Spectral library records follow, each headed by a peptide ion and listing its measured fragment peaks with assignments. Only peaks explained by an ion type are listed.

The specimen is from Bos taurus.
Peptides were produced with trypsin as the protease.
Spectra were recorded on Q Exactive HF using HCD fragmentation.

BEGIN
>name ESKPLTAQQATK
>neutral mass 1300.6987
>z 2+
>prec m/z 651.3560
Ion m/z  Relative intensity  ion
129.10  68  y1-H2O
130.08  2  y1-NH3
147.11  6  y1
183.15  6  int. PL-CO
189.09  3  a2
198.12  5  int. SK-H2O
199.07  3  b2-H2O
211.15  3  int. PL
216.13  19  int. SK
217.08  2  b2
248.16  7  y2
257.13  2  int. QQ
312.19  2  int. PLT
319.20  4  y3
327.17  7  b3-H2O
328.16  2  int. AQQ
345.17  3  b3
424.22  2  b4-H2O
430.23  2  y4-NH3
447.25  6  y4
470.27  3  y9-H2O++
479.27  11  y9++
511.29  4  int. PLTAQ
534.81  3  y10-NH3++
537.30  4  b5-H2O
543.32  9  y10++
558.29  3  y5-NH3
575.31  5  y5
629.32  2  y6-NH3
642.36  15  precursor-H2O++
646.35  11  y6
710.38  7  b7-NH3
747.40  21  y7
860.48  12  y8
939.53  6  y9-H2O
957.53  100  y9
1085.63  2  y10
END
How sure: very strong, 99%

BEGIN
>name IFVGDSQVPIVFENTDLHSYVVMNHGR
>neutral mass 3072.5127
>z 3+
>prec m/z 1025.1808
Ion m/z  Relative intensity  ion
110.07  10  H immonium
120.08  25  F immonium
136.07  10  Y immonium
175.12  21  y1
183.15  14  int. PI-CO
211.14  18  int. PI
216.10  12  int. SQ
232.14  9  y2
233.16  50  a2
261.16  63  b2
310.21  13  int. VPI
483.24  10  y4
614.28  15  y5
713.34  14  y6
747.36  12  b7
812.42  13  y7
846.44  11  b8
959.95  15  y16++
960.45  19  y16++ isotope
975.48  14  y8
1009.48  23  y17++
1062.52  31  y9
1105.55  15  y19-H2O++
1106.04  24  y19-NH3++
1114.55  100  y19++
1164.10  9  y20++
1199.58  24  y10
1287.65  13  b23-NH3++
1312.65  18  y11
1427.69  11  y12
1528.76  11  y13
1642.79  12  y14
1918.89  12  y16
END
How sure: very strong, 99%